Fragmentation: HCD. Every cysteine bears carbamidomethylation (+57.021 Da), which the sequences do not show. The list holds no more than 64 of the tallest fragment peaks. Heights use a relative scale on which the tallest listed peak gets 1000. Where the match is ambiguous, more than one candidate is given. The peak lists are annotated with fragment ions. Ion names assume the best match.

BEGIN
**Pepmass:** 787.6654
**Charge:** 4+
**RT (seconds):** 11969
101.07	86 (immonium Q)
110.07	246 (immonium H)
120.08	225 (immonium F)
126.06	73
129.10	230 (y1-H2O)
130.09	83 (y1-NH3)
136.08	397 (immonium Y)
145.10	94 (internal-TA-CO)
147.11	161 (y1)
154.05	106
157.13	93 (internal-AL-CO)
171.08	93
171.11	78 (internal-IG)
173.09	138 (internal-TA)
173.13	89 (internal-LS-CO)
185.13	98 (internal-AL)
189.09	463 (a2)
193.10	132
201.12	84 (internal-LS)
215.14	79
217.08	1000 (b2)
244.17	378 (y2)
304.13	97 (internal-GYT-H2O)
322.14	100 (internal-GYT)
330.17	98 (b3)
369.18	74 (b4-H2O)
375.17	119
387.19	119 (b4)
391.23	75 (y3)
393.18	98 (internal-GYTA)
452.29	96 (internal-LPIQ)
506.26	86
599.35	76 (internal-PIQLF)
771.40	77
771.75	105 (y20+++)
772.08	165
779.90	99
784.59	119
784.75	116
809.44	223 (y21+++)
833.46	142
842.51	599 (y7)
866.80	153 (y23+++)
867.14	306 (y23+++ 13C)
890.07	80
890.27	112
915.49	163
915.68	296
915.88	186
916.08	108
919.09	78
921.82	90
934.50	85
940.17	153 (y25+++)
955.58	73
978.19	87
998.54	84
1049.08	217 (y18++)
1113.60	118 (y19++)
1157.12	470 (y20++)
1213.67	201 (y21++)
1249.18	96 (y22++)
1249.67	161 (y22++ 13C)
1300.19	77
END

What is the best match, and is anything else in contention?
1. SEIGYTALSETESPRLFSSHLPIQLFPK	0.99

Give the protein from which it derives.
Sulfotransferase 2A1 (SULT2A1, Q06520), residues 80 to 107.